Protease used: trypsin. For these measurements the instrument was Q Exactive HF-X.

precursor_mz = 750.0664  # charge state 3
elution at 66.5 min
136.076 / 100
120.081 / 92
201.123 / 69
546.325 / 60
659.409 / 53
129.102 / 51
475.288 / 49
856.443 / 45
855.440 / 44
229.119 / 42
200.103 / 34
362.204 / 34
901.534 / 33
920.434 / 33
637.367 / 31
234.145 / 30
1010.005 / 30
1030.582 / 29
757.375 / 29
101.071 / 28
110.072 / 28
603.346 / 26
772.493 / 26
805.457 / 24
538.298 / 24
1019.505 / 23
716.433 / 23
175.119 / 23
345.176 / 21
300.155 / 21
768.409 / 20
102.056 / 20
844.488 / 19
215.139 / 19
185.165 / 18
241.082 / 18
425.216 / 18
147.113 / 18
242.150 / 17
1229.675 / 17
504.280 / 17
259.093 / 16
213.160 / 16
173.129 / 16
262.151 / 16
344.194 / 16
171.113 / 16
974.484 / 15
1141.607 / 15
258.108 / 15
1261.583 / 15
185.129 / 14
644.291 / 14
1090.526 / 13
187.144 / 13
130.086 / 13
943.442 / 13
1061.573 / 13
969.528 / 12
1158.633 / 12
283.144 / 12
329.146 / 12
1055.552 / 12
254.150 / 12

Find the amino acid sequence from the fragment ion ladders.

Precursor at m/z 750.0664 and 3+, hence neutral mass 2247.177 Da.

Start at 19.018 (water plus a proton) and follow the y series from the C-terminus:
y1 147.113: +128.095 = K
y2 234.145: +87.032 = S
y3 362.204: +128.059 = Q
y4 475.288: +113.084 = L/I
y5 546.325: +71.037 = A
y6 659.409: +113.084 = L/I
y7 772.493: +113.084 = L/I
y8 901.534: +129.041 = E
y9 1030.582: +129.048 = E
y10 1158.633: +128.051 = Q
y11 1229.675: +71.042 = A
Beyond the last y ion, up to the whole peptide (MH+): 1018.51 = an unassigned stretch

b ladder (N-terminus first), start = proton (1.007):
b2 215.139: +214.132 = perhaps L/I + T (order unknown)
b 757.375: +542.236 = an unassigned stretch
b 920.434: +163.059 = Y
b 1019.505: +99.071 = V

Together the steps give [214.132][542.236]YVAQEELLALQSK, with each open stretch written as its mass. L stands for leucine or isoleucine, which have the same mass.

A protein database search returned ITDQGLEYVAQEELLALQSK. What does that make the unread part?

IT weighs 214.132, for the gap of 214.132.
DQGLE weighs 542.234, for the gap of 542.236.
Whole peptide: calculated 2247.163 Da, measured 2247.177.

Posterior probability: 99%
Peak identities: 147.113 is y1, 234.145 is y2, 362.204 is y3, 475.288 is y4, 546.325 is y5, 659.409 is y6, 772.493 is y7, 901.534 is y8, 1030.582 is y9, 1158.633 is y10, 1229.675 is y11, 215.139 is b2, 757.375 is b7, 920.434 is b8, 1019.505 is b9, 129.102 is y1-H2O, 130.086 is y1-NH3, 344.194 is y3-H2O, 345.176 is y3-NH3, 1141.607 is y10-NH3, 187.144 is a2, 329.146 is internal AQE, 101.071 is imm Q, 102.056 is imm E, 136.076 is imm Y
Likely co-fragmented peptide: DLASLGRDDFTSLSMVLYSR, 3+, precursor 749.38. Ions: 175.119 is y1, 229.119 is b2, 262.151 is y2, 300.155 is b3, 425.216 is y3, 538.298 is y4, 637.367 is y5, 768.409 is y6, 855.440 is y7, 943.442 is b9, 1055.552 is y9